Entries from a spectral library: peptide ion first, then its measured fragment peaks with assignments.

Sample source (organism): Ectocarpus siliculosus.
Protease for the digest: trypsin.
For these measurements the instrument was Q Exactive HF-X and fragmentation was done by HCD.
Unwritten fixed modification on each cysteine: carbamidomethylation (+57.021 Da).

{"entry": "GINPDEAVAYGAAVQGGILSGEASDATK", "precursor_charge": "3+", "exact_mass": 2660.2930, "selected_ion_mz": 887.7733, "mz_values": [185.165,186.088,199.181,201.123,203.121,213.160,219.149,228.134,231.116,244.165,247.144,249.124,285.154,299.172,302.265,319.198,331.197,342.131,378.186,413.167,434.223,479.231,489.279,502.261,512.236,521.257,560.314,592.297,609.253,612.255,617.287,626.269,658.331,678.376,680.289,688.369,697.303,711.327,713.327,714.292,715.310,715.872,716.368,721.339,725.349,731.330,775.403,778.358,796.385,827.396,844.415,857.467,860.396,865.388,867.418,868.402,892.460,906.463,945.433,957.499,959.457,960.459,975.522,978.470,1022.432,1030.492,1040.457,1042.526,1044.513,1046.562,1047.542,1048.528,1057.044,1058.559,1059.523,1087.507,1088.510,1091.552,1115.562,1117.595,1118.579,1126.535,1141.539,1148.580,1149.568,1158.528,1185.528,1205.599,1207.623,1208.652,1229.593,1241.594,1316.645,1317.625,1328.630,1333.663,1344.616,1388.626,1432.721,1433.716], "intensity_values": [108,92,89,133,488,132,190,235,426,346,158,96,233,121,169,111,179,107,136,93,140,105,117,344,121,147,156,221,115,144,497,235,126,197,110,125,172,88,112,174,114,100,121,130,106,904,528,672,304,184,899,106,115,1000,224,92,91,119,97,256,149,192,347,791,162,159,110,134,107,227,157,117,131,230,150,118,131,134,113,212,108,93,114,266,165,253,118,721,280,190,212,130,276,140,123,279,158,117,110,149], "ion": ["","","","","","","","GGI internal","","","","","b3","AVQ internal","","y3","","PDE internal","","PDEA internal","y4","b5-H2O","","","PDEAV internal","y5","","y6","b6-NH3","","","b6","y14-H2O(2+)","","b7-NH3","","b7","","","","","","","y7","","","","y8","b8","","","","","y9","b9","","","","","","","y10-H2O","","y10","","b10","","","","","","","","","","b11","b11+i","y11","","","","","","y12","","b12","","y13","","","b13","","y14-NH3","","b14","y14","","","y15","y15+i"]}
Certainty: 99%

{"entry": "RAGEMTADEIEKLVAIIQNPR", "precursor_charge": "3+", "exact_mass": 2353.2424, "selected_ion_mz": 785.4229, "mz_values": [171.112,173.129,175.119,183.150,185.165,201.087,201.124,202.108,214.991,215.017,215.139,216.099,217.081,221.128,229.118,233.165,240.134,242.151,244.092,258.145,272.172,284.186,312.050,357.178,369.187,386.216,449.191,485.283,507.242,514.272,516.251,600.278,606.306,612.247,627.361,666.323,676.287,700.341,705.367,709.358,711.322,713.851,717.334,722.857,740.442,744.354,747.385,758.389,761.385,772.385,776.888,779.737,780.406,789.387,807.915,808.394,811.478,825.379,830.489,832.357,836.417,856.462,858.393,864.459,871.452,890.421,901.461,910.549,918.407,926.439,928.444,932.434,934.489,938.437,947.215,947.455,954.446,959.435,961.405,962.391,963.411,964.469,970.520,978.491,995.501,1023.633,1027.542,1028.528,1046.493,1047.482,1074.484,1087.507,1136.533,1151.716,1175.526,1203.530,1213.609,1220.559,1247.536,1331.609], "intensity_values": [70,74,233,94,115,71,111,163,225,102,77,81,81,63,78,126,312,99,426,117,128,76,68,125,81,124,112,117,80,148,84,63,64,232,341,91,144,74,89,69,191,333,122,594,381,69,76,69,86,198,74,72,67,80,64,93,984,97,84,252,86,81,127,71,572,78,71,1000,262,86,78,88,122,68,69,113,78,109,476,229,82,71,84,80,93,420,318,136,85,95,412,97,76,97,91,684,192,141,73,172], "ion": ["VA internal","","y1","","","","","","","","","","","","","","EK-H2O internal","IQ internal","","EK internal","y2","","","","y3-NH3","y3","","","","y4","","","","","y5","b12(2+)","","","","","","b13-H2O(2+)","b7","b13(2+)","y6","","","","","b14(2+)","","parent-NH3(3+)","","","b15(2+)","","y7","","","b8","","","","b16(2+)","","","","y8","","","","","","","","","","","b9","","","","","","","y9","","","a10","","b10","","","y10","","b11","","","","b12"]}
Certainty: 99%

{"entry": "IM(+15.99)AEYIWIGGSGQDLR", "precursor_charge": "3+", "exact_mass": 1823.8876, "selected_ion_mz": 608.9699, "mz_values": [129.103,130.066,130.087,132.078,136.076,147.113,159.092,169.134,175.119,180.102,183.113,187.087,197.129,199.181,200.140,202.108,211.108,218.150,226.083,228.135,233.165,242.187,243.109,249.124,260.198,261.127,261.160,272.176,288.203,311.172,318.146,332.200,336.156,339.165,348.123,355.070,356.194,362.208,373.282,411.271,449.240,452.250,461.207,469.277,511.186,520.350,547.792,555.300,555.794,564.308,581.822,583.298,588.309,590.336,595.821,596.333,600.320,604.335,611.291,621.414,621.829,622.402,624.270,663.871,664.372,669.351,673.358,675.336,677.869,708.431,721.408,722.405,732.364,734.409,737.352,758.363,789.386,795.465,834.467,843.460,852.482,857.472,871.452,884.467,885.469,902.472,918.504,923.440,957.514,965.567,971.525,984.532,998.514,999.517,1042.558,1053.560,1070.571,1078.650,1088.553,1225.712], "intensity_values": [622,157,259,64,246,459,506,55,88,51,162,140,51,64,103,103,127,155,74,174,99,81,169,70,253,61,89,66,287,66,55,68,61,80,61,113,260,62,168,53,55,55,84,69,68,223,68,54,56,61,78,60,89,226,109,64,152,333,96,117,58,50,187,106,129,111,52,78,312,148,121,175,228,155,139,120,1000,95,51,51,406,68,88,93,266,173,81,85,50,200,65,59,56,346,198,70,278,100,88,68], "ion": ["","","","","imm(Y)","","imm(W)","","y1","","","","b2-CH4SO","","","","","","","","","","","","","b2","","","y2","","","","","","M(+15.99)AE internal","","","","","","","","b4","","M(+15.99)AEY internal","","","","","","","","y5","","","","","","","","","","b5","","","","b6-CH4SO","y6","","","","","y7","","b6","","y8","","","","","","","y9-H2O","","y9","","b7","","","","","","","","","","","y10",""]}
Certainty: 99%

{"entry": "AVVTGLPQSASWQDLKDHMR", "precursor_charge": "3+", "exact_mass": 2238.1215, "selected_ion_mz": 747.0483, "mz_values": [155.118,171.113,175.119,183.113,183.149,185.165,201.123,202.107,215.639,219.116,226.119,240.134,242.150,244.165,246.156,247.111,254.161,270.180,298.141,303.213,311.171,343.237,358.178,362.137,369.188,371.232,410.241,442.267,443.217,450.279,459.222,461.206,497.202,516.251,525.197,557.286,558.273,565.805,566.938,567.273,579.325,585.276,612.256,623.319,623.817,656.346,660.790,676.282,677.845,691.354,691.847,705.858,707.383,708.378,714.370,714.888,737.351,738.366,761.382,789.370,799.427,801.372,805.300,820.468,840.892,849.904,859.399,860.398,861.402,862.353,885.428,890.420,900.387,906.451,914.450,918.412,932.430,934.953,935.457,954.447,961.442,963.404,965.449,966.436,967.538,985.482,1035.014,1042.499,1085.472,1090.505,1130.598,1223.521,1228.596,1245.626,1255.589,1315.627,1320.573,1354.669,1386.646,1473.690], "intensity_values": [195,287,560,73,95,77,109,86,64,668,129,122,62,171,555,277,59,84,93,63,92,67,70,345,81,59,66,74,196,111,110,73,87,128,101,186,67,93,94,112,137,59,79,68,74,93,129,127,85,61,74,87,278,93,306,534,157,73,71,162,87,69,61,386,108,1000,62,73,94,106,71,156,59,62,90,644,67,112,149,59,71,80,189,114,393,246,88,79,60,66,290,66,132,541,64,117,75,64,58,98], "ion": ["","b2","y1","","","","","","","","","","","","","","","b3","","","","","","","","b4","b5-H2O","","y3","","","","","","","","","","","","","","","","","","","","","","","","","","","","y12(2+)","","","","y6","y13(2+)","","","y14-H2O(2+)","y14(2+)","","","","","","","","y15(2+)","y7","","","y16(2+)","y16(2+)+i","","","","","","","y17(2+)","y18(2+)","y8","","","","","y9","","","y10","","","y11","y12"]}
Certainty: 99%

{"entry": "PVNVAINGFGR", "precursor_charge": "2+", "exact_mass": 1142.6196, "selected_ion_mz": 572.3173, "mz_values": [81.070,84.045,84.081,86.097,87.056,101.072,102.056,102.092,110.072,115.087,120.081,123.117,129.103,130.087,133.043,136.076,143.094,147.113,158.092,159.092,166.159,169.098,169.134,171.113,173.056,173.129,175.120,184.133,186.124,197.129,201.124,202.108,209.140,210.026,212.140,214.119,215.026,216.123,217.134,218.150,219.150,233.128,237.136,245.127,268.165,284.186,284.684,285.155,304.162,305.162,311.172,325.723,334.728,344.198,376.199,382.248,384.735,396.537,410.240,415.236,416.167,425.254,426.271,436.227,481.278,485.291,490.243,497.250,516.259,526.326,529.310,533.251,537.266,545.777,550.274,552.220,555.297,585.282,585.791,594.302,609.315,627.328,637.307,643.354,663.358,670.839,708.373,717.369,726.392,734.395,748.345,776.434,833.464,859.325,891.457,930.473,947.507,958.470,1046.575,1057.539], "intensity_values": [31,42,118,290,35,36,76,33,128,26,289,160,187,45,51,103,32,59,38,35,25,27,1000,26,26,179,128,40,120,455,36,204,28,41,27,125,54,34,49,50,29,41,31,85,45,74,92,38,28,46,489,35,46,45,65,124,31,42,115,27,30,33,33,53,61,67,61,28,30,35,28,37,31,105,152,34,34,24,62,145,39,40,35,35,236,31,34,28,28,529,25,29,174,27,39,43,593,33,123,26], "ion": ["","","","imm(L/I)","imm(N)","","","","","","imm(F)","","","","","","","","y1-NH3","","","","a2","VA internal","","","y1","","VN-CO internal","b2","","","","","","VN internal","","","","","","","","","","","","NVA internal","","","b3","","","","","a4","","","b4","","","","","y4","b5","","","","","","","y5-NH3","","","y5","","","","","","","","","","y6","","","y7-NH3","","y7","","","y8","","","y9-NH3","y9","","y10",""]}
Certainty: 99%

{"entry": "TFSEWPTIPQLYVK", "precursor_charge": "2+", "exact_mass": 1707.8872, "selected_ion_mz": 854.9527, "mz_values": [120.081,123.117,129.102,130.065,136.062,136.076,143.117,147.113,159.092,169.134,171.112,173.129,175.119,181.096,183.113,183.149,187.143,197.128,201.123,202.107,215.139,216.098,217.081,221.128,226.119,233.059,249.124,272.162,284.160,302.289,318.145,336.156,339.203,350.220,403.159,409.245,420.218,437.204,447.188,465.198,469.732,502.263,504.209,518.259,520.816,522.327,529.819,548.281,570.353,601.333,606.250,612.256,620.878,621.372,623.280,625.329,629.877,630.375,633.265,649.324,651.276,670.769,679.773,720.365,731.420,747.440,767.342,786.816,822.344,823.371,844.509,845.875,846.865,860.523,867.406,895.400,919.419,922.439,938.457,957.593,961.569,982.422,993.475,1014.581,1018.486,1035.509,1039.458,1040.634,1058.625,1108.501,1126.488,1134.564,1191.601,1207.559,1229.504,1240.729,1244.703,1358.542,1572.634,1643.695], "intensity_values": [252,44,164,56,46,181,55,69,209,48,62,60,143,41,59,51,75,45,80,42,70,41,91,326,68,48,252,47,94,59,113,75,96,108,93,62,55,40,175,101,48,69,45,447,95,70,141,85,85,68,74,44,105,66,71,46,63,73,92,141,81,51,80,232,48,546,87,78,40,586,148,55,59,51,53,196,64,259,109,111,49,85,181,40,76,1000,61,134,839,314,71,79,241,79,54,56,115,126,41,40], "ion": ["imm(F)","","y1-H2O","","","imm(Y)","","y1","imm(W)","","","","","","","","","","","","","","","a2","","","b2","","","","b3-H2O","b3","IPQ internal","","SEW internal","y3","","a4","b4-H2O","b4","","PQLY internal","","","","y4","y9(2+)","","","PQLYV internal","","","","","a5","","","","b5-H2O","","b5","","","","","y6","","","","","","","","y7","","","","","","","y8","","","","","","","","y9","","","","","","","","y10","","",""]}
Certainty: 99%